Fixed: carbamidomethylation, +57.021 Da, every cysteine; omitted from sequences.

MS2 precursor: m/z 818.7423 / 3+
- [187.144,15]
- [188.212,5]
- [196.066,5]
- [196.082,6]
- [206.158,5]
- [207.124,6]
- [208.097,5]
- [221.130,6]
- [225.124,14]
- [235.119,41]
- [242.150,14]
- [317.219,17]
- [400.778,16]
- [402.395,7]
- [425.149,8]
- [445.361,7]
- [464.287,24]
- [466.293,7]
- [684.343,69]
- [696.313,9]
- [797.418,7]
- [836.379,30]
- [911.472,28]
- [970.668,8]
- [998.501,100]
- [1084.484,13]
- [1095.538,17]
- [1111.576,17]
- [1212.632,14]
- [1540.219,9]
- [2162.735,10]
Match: LQPHEFQGGTFTISNLGM[+31.9898]FGIK
Match confidence: 35%
Neutral mass: 2453.205 Da
Ions assigned: [(207.12, "int PH-28"), (225.12, "b2-17"), (235.12, "int PH"), (242.15, "b2"), (317.22, "y3"), (425.15, "int GM[+31.9898]FG"), (464.29, "y4"), (684.34, "y6"), (696.31, "int PHEFQG"), (797.42, "y7"), (911.47, "y8"), (998.50, "y9"), (1095.54, "b10"), (1111.58, "y10"), (1212.63, "y11")]

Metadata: The specimen is from Mus musculus. The sample: material: heart mitochondria; extract: digitonin, BN-PAGE gel slices. Protease used: trypsin. The instrument in this experiment was Q Exactive. Fragments with a clear isotope pattern were recalculated as singly charged ions.